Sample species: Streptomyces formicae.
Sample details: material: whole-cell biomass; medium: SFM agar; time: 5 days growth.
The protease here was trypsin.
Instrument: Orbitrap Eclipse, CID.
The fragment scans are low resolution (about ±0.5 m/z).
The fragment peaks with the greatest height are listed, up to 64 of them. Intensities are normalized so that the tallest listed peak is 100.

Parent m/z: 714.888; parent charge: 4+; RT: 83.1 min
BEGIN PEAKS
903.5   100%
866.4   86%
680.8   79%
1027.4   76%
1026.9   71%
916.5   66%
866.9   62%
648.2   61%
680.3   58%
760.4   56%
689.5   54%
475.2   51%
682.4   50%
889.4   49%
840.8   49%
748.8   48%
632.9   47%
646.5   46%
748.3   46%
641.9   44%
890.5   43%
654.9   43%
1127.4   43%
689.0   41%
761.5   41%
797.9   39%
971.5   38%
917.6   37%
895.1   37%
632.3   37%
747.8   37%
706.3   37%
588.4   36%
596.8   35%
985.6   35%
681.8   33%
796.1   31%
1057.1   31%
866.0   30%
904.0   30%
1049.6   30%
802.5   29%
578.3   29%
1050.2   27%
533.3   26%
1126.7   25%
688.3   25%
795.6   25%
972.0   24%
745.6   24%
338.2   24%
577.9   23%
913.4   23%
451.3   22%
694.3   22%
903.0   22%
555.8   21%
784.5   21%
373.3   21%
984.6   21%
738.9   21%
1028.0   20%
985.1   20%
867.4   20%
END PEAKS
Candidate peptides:
1. (tmtpro)-LDLVGNPIHVGGIGTGYEATLHYR	99%
PTMs: a TMTpro tag on the N-terminus | Intensity explained: 38% | Neutral mass: 2855.523 Da | Residues whose order the peaks leave open: L1-D2, P7-I8, G11-I13, G14-G16, Y23-R24
Explained peaks: 903.5 -> b16(2+); 866.4 -> y16(2+); 916.5 -> b6; 760.4 -> y6; 689.5 -> y5; 475.2 -> y3; 889.4 -> y7; 646.5 -> b3; 748.3 -> y14(2+); 917.6 -> b6+i; 632.3 -> b9(2+); 588.4 -> y4; 802.5 -> b5; 533.3 -> b2; 1126.7 -> b8; 795.6 -> b13(2+); 745.6 -> b4; 338.2 -> y2; 577.9 -> y16(3+); 913.4 -> y17-H2O(2+); 784.5 -> b5-H2O; 373.3 -> b4(2+); 984.6 -> b17(2+); 738.9 -> b12(2+) or y14-H2O(2+)